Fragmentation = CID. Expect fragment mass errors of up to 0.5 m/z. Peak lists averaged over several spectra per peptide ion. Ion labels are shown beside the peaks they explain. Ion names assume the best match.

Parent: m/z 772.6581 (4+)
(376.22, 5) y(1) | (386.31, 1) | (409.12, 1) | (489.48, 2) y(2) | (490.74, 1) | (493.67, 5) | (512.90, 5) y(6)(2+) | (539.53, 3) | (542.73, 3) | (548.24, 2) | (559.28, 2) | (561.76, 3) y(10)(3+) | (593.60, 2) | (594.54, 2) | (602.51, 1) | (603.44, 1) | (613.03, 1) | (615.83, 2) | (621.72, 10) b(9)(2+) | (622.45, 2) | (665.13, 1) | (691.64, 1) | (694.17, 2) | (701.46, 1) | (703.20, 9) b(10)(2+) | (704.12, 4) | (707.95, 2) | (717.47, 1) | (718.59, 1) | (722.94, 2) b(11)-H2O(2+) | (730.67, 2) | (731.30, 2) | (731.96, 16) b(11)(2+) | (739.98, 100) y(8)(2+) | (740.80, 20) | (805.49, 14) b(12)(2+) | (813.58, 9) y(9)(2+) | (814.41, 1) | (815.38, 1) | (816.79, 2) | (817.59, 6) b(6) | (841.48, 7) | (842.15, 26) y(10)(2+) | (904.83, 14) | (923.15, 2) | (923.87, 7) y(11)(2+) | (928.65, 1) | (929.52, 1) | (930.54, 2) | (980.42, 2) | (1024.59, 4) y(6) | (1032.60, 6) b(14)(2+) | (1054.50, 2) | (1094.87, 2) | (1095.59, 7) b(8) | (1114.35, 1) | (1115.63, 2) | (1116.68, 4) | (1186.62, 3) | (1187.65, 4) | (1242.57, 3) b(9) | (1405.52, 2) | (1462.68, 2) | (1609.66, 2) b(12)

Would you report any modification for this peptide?
Yes, as follows: a TMT 6/10/11-plex tag on the N-terminus, a TMT 6/10/11-plex tag on K14, oxidation on M16 and a TMT 6/10/11-plex tag on K20.

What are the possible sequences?
[TMT6plex]-GSNDTIYDFYGFPK[TMT6plex]PM[Oxidation]YQLK[TMT6plex]
Probability: 0.99

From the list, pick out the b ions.
b6, b8, b9, b10, b11, b12 and b14.

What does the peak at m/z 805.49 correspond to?
Ion: b(12)(2+). m/z: 805.49. Corresponds to the first 12 residues (GSNDTIYDFYGF), charge 2+.